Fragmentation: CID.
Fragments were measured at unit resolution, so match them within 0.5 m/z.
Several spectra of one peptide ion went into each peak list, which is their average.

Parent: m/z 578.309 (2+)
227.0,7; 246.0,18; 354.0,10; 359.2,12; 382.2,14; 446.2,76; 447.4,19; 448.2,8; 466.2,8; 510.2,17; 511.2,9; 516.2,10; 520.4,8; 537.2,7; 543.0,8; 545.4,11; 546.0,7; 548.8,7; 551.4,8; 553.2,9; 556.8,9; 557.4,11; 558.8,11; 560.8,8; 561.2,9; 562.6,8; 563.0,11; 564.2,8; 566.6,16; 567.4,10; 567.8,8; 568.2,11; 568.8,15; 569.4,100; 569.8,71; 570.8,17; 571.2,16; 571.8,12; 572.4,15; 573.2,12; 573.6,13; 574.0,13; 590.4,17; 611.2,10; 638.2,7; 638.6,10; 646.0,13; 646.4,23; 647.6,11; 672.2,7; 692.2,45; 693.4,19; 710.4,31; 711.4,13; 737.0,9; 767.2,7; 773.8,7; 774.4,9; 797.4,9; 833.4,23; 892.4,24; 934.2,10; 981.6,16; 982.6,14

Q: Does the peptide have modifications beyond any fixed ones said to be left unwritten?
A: Yes, namely cyclisation to pyroglutamate on Q1.

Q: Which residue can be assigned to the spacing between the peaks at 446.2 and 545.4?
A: Between the peaks lies a gap of 99.2, matching valine (V), for which the residue mass is 99.1.

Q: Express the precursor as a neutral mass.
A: 1154.603 Da, which is the difference m/z − 1.00728 multiplied by 2.

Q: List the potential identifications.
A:
1. Q[Gln->pyro-Glu]GNVQTVSLAR 0.99

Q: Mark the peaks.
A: y(2) (246.0) | y(3) (359.2) | b(4) (382.2) | y(4) (446.2) | y(4) isotope (447.4) | b(5) (510.2) | y(5) (545.4) | p-H2O++ (569.4) | b(6) (611.2) | y(6) (646.4) | y(6) isotope (647.6) | b(7)-H2O (692.2) | b(7) (710.4) | b(7) isotope (711.4) | y(7) (774.4) | b(8) (797.4) | b(9)-H2O (892.4) | b(10) (981.6)

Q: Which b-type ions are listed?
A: b4, b5, b6, b7, b8 and b10.

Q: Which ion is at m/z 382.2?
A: m/z 382.2 = b(4); the first 4 residues (QGNV), charge 1+.